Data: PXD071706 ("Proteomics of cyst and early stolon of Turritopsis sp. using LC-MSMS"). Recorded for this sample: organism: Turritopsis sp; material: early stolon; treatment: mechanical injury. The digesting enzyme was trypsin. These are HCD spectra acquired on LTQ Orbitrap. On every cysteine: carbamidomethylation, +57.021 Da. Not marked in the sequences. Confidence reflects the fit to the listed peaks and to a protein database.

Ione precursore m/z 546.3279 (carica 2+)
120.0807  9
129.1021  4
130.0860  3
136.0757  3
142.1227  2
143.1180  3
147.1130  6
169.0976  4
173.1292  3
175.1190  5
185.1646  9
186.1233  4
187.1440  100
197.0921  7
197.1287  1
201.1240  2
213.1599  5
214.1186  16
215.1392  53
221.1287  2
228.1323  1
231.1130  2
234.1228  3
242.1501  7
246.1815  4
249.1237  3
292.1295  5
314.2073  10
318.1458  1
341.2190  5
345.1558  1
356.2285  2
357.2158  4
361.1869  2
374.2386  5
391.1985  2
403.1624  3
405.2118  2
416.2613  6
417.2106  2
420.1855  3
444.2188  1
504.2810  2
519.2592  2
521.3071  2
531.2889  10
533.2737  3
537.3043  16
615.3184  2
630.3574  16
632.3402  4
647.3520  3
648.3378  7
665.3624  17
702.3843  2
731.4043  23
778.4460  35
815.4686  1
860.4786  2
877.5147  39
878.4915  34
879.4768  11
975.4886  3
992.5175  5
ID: TLVLQYQVK (0.99)
Mods: none
Mass error: +2.4 ppm
Intensity explained: 64%
Bonds covered: 7 of 8
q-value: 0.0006
Observed mass: 1090.641 Da
Order not fixed by the main ion series: T1-L2
Peak annotations: y_1-H2O 129.10, y_1-NH3 130.09, imm. Y 136.08, y_1 147.11, int(LV-CO) 185.16, a_2 187.14, b_2-H2O 197.13, int(LV) 213.16, b_2 215.14, int(QV) 228.13, int(LQ) 242.15, y_2 246.18, int(QY) 292.13, b_3 314.21, int(VLQ) 341.22, y_3-H2O 356.23, y_3-NH3 357.22, y_3 374.24, int(YQV) 391.20, int(LQY) 405.21, int(QYQ) 420.19, int(VLQY) 504.28, int(QYQV) 519.26, int(LQYQ) 533.27, y_4 537.30, y_5-NH3 648.34, y_5 665.36, y_6 778.45, y_7 877.51
Probably mixed in: VNFTVDQIR [z=2] - y_1 175.12, b_2 214.12, b_3 361.19, y_3 416.26, y_4 531.29, y_5 630.36, y_6 731.40, y_8 992.52